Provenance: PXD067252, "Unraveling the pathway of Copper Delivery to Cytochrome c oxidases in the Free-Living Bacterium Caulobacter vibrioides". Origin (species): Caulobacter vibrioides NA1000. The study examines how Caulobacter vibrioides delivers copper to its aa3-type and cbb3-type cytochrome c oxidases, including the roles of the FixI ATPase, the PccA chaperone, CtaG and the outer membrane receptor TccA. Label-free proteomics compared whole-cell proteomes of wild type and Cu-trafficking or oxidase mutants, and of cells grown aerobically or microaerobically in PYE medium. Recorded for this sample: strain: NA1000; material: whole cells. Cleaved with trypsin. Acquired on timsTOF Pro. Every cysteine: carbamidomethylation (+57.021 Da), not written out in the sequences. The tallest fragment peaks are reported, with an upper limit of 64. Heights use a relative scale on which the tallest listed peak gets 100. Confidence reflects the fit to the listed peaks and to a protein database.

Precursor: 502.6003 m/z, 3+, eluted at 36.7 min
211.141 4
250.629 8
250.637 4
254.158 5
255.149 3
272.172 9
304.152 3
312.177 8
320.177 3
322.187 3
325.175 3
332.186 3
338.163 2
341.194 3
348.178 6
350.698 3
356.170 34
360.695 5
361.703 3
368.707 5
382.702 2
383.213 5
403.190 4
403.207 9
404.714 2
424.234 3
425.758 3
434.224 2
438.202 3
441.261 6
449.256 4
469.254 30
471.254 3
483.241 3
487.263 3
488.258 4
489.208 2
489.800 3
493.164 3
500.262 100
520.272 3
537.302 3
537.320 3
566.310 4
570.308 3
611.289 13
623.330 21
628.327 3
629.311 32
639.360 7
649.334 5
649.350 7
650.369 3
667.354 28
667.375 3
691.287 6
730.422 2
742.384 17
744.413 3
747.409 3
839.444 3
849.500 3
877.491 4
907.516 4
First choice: FAHLPTPLEPMPR, 99%
Formula: C70H108N18O17S
Calculated monoisotopic mass: 1504.7861 Da
Precursor mass error: -4.6 ppm
Share of listed intensity explained: 68%
Backbone bonds with an ion: 9 of 12
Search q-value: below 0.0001
Observed mass: 1504.779 Da
Labelled peaks: {"500.26": "y4", "356.17": "b3", "629.31": "y5", "469.25": "b4", "667.35": "b6", "742.38": "y6", "611.29": "y5-H2O", "403.21": "y3", "272.17": "y2", "649.35": "b6-H2O", "639.36": "a6", "441.26": "a4", "254.16": "y2-H2O", "211.14": "LP internal", "250.64": "y4(2+)", "566.31": "b5", "877.49": "b8", "483.24": "y4-NH3", "322.19": "AHL internal", "849.50": "a8", "255.15": "y2-NH3", "839.44": "y7", "325.18": "b6-H2O(2+)", "338.16": "b3-H2O", "382.70": "b7(2+)"}